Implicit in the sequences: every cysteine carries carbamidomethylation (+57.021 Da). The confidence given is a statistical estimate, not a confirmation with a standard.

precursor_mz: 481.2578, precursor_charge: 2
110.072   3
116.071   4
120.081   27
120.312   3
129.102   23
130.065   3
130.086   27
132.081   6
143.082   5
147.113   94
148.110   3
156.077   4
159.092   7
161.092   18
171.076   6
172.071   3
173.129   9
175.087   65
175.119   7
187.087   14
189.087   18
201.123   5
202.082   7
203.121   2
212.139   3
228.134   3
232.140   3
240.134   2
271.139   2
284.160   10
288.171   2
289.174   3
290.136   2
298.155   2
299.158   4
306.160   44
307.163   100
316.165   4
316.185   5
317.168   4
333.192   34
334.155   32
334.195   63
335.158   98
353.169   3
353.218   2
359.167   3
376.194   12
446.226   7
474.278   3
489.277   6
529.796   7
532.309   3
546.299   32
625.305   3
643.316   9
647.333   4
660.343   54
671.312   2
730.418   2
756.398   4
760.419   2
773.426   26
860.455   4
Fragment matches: 175.119 [y1 +R], 376.194 [y3 +NS], 489.277 [y4 +I], 546.299 [y5 +G], 660.343 [y6 +N], 773.426 [y7 +L], 860.455 [y8 +S], 189.087 [b2 +TS], 359.167 [y3-NH3], 643.316 [y6-NH3], 756.398 [y7-NH3], 171.076 [b2-H2O], 284.160 [b3-H2O], 161.092 [a2]
Matches:
1. TSLNGINSR | 99%
Formula: C38H68N14O15 | Monoisotopic mass: 960.4989 Da | Error: +2.3 ppm | Explained intensity: 22% | Bonds covered: 7 of 8 | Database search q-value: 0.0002 | From protein: Golgi SNAP receptor complex member 1 (A0A0F7SNR6) | Location: 185-193 | Measured neutral mass: 960.501 Da | Order taken from the database: N7-S8

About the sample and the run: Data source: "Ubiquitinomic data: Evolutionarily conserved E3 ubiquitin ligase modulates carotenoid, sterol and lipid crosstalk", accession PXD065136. Sample species: Phaffia rhodozyma. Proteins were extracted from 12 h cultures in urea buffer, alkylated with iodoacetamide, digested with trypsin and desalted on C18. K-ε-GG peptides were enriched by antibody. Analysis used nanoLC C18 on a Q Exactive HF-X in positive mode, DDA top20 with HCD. The digest was prepared with trypsin. Fragment spectra were generated by HCD and measured on Q Exactive HF-X.